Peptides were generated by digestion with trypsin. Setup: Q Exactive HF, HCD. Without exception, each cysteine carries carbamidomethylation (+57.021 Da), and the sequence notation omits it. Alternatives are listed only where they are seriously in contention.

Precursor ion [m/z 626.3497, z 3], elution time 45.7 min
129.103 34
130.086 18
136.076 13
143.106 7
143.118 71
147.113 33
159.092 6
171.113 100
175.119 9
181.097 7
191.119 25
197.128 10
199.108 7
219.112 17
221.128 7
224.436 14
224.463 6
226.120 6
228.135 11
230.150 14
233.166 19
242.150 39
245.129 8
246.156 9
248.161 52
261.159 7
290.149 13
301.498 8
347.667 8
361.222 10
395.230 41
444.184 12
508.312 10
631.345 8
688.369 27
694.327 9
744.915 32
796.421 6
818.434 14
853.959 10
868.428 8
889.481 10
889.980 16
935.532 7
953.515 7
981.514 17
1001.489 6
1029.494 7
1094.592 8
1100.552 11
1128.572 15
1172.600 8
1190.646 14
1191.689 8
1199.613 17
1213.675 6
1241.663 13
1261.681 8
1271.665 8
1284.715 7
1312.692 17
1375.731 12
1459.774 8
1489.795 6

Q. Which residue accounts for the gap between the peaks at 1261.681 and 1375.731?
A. Taking the difference yields 114.050, in agreement with asparagine (N), residue mass 114.043.

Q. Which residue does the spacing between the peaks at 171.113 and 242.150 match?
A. The interval measures 71.037 and matches alanine (A), residue mass 71.037.

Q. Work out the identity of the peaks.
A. 129.103: y_1-H2O; 130.086: y_1-NH3; 143.118: a_2; 147.113: y_1; 171.113: b_2; 191.119: internal AF-CO; 219.112: internal AF; 228.135: internal IN; 230.150: y_2-H2O; 233.166: internal FI-CO; 242.150: b_3; 248.161: y_2; 261.159: internal FI; 290.149: internal AAF; 395.230: y_3; 508.312: y_4; 631.345: y_11^2+; 688.369: y_12^2+; 744.915: y_13^2+; 818.434: y_14^2+; 853.959: y_15^2+; 889.481: y_16^2+; 889.980: y_16^2+ isotope; 1190.646: y_10; 1261.681: y_11; 1375.731: y_12

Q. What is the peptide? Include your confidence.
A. VAAFINAPSRNEVIFTK (99%)